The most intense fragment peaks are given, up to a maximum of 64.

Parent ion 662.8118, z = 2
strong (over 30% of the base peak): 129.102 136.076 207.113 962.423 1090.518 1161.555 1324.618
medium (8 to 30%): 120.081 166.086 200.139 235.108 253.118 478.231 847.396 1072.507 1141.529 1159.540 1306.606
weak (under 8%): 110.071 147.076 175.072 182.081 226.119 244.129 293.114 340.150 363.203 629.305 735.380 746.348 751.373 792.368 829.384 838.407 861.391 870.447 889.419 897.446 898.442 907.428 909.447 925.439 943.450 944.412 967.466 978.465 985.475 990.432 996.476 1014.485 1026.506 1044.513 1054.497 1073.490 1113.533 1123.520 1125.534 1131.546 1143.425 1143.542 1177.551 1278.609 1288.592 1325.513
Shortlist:
1. YAKDTRYSSSF (99%)
Modifications: none
Chemical formula: C59H85N15O20
Calculated monoisotopic mass: 1323.6095 Da
Share of listed intensity explained: 77%
Bond coverage: 10 of 10
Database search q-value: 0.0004
Observed mass: 1323.609 Da
Stretches of unproven order: none
Fragment ions: precursor at 1324.618 | y9 at 1090.518 | y8 at 962.423 | immonium Y at 136.076 | y10 at 1161.555 | a2 at 207.113 | y7 at 847.396 | b9 at 1072.507 | y1 at 166.086 | b2 at 235.108 | y2 at 253.118 | b10 at 1159.540 | immonium F at 120.081 | b4 at 478.231 | b10-H2O at 1141.529 | int. AK at 200.139 | b9-H2O at 1054.497 | b8 at 985.475 | b6 at 735.380 | y6 at 746.348 | int. SS at 175.072 | y9-NH3 at 1073.490 | int. KD at 244.129 | a9 at 1044.513 | y8-H2O at 944.412 | y10-H2O at 1143.542 | a10 at 1131.546 | b3 at 363.203 | a7 at 870.447 | b7 at 898.442 | y3 at 340.150 | b8-H2O at 967.466 | y7-H2O at 829.384 | int. SS-CO at 147.076

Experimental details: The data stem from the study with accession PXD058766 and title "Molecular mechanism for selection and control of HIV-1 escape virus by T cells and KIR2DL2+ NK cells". Organisms in this study: Homo sapiens and Human immunodeficiency virus 1. Conditions of this sample: strain: CD4.221-C*12:02; material: B lymphoblastoid cells; treatment: HIV-1 NL4-3 PolV472A infection; genotype: virus Pol V472A mutant; time: 3 days post infection; extract: HLA class I peptides (W6/32 immunoprecipitation); fraction: even fraction pool. Prep note: protease digestion skipped. The spectra were recorded on Q Exactive HF.